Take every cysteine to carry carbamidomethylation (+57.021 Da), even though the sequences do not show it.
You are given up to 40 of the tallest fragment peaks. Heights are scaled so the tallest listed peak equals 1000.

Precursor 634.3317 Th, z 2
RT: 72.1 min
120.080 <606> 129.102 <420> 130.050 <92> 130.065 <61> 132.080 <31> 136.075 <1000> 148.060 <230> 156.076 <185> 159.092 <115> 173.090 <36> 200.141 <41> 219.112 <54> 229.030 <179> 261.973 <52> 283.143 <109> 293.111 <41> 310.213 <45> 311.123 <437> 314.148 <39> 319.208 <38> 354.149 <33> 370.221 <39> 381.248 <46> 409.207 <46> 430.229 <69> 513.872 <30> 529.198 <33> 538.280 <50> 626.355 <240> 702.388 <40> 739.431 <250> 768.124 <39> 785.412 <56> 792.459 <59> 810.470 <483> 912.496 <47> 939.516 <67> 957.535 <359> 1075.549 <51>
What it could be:
1. KATEPVIAFYE | almost certain, 99%
Calculated mass: 1266.6496 Da
Explained intensity: 72%
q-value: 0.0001
Protein: Adenylate kinase isoenzyme 1 (AK1, P00568)
Organism: Homo sapiens
Measured neutral mass: 1266.649 Da
Peak assignments:
  120.080 imm. F
  130.050 y1-H2O
  136.075 imm. Y
  148.060 y1
  173.090 int AT
  200.141 b2
  219.112 int AF
  293.111 y2-H2O
  310.213 int PVI
  311.123 y2
  370.221 b7++
  381.248 int PVIA
  430.229 b4
  626.355 b6
  739.431 b7
  792.459 b8-H2O
  810.470 b8
  939.516 b9-H2O
  957.535 b9

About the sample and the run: Source organism: Homo sapiens. Recorded for this sample: material: frontal cortex; clinical group: Alzheimer's disease. Proteins were subjected to digestion with Lys-N. The instrument in this experiment was Orbitrap Eclipse; ions were fragmented by HCD.